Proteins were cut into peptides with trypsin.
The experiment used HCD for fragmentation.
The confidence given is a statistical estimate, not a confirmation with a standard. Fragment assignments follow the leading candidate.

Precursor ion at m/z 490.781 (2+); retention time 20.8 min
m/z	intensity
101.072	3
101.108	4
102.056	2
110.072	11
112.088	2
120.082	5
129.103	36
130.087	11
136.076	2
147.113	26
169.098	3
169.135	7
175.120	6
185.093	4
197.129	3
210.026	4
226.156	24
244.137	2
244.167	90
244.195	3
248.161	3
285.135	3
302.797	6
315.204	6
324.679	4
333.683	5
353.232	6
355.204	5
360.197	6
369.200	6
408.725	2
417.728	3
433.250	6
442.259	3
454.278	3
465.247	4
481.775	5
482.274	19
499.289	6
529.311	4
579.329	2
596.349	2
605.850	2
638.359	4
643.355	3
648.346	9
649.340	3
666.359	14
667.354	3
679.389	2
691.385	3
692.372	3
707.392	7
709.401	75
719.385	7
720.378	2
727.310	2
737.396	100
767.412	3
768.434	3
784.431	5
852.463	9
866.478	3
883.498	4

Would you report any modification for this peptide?
No.

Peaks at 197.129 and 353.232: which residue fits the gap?
Gap 156.103: arginine (R), residue mass 156.101.

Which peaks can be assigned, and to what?
147.113 y1; 244.167 y2; 315.204 y3; 499.289 y5; 784.431 y7; 883.498 y8; 442.259 y8^2+; 197.129 b2; 353.232 b3; 482.274 b4; 579.329 b5; 666.359 b6; 333.683 b6^2+; 737.396 b7; 369.200 b7^2+; 417.728 b8^2+; 129.103 y1-H2O; 130.087 y1-NH3; 226.156 y2-H2O; 767.412 y7-NH3; 866.478 y8-NH3; 433.250 y8-H2O^2+; 465.247 b4-NH3; 648.346 b6-H2O; 324.679 b6-H2O^2+; 719.385 b7-H2O; 360.197 b7-H2O^2+; 408.725 b8-H2O^2+; 169.135 a2; 454.278 a4; 709.401 a7; 481.775 precursor-H2O^2+; 169.098 internal AP; 185.093 internal PS; 101.108 imm(K); 102.056 imm(E); 112.088 imm(R-NH3)

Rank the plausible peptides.
PVREPSAPK
Certainty: 99%

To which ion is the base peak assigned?
It is b7 at m/z 737.396: the first 7 residues (PVREPSA), charge 1+.

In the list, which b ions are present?
b2, b3, b4, b5, b6, b7 and b8.

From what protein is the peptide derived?
Neural cell adhesion molecule 1 (Ncam1, P13595, Mus musculus), residues 598 to 606 (not unique: other genes encoding it, 1).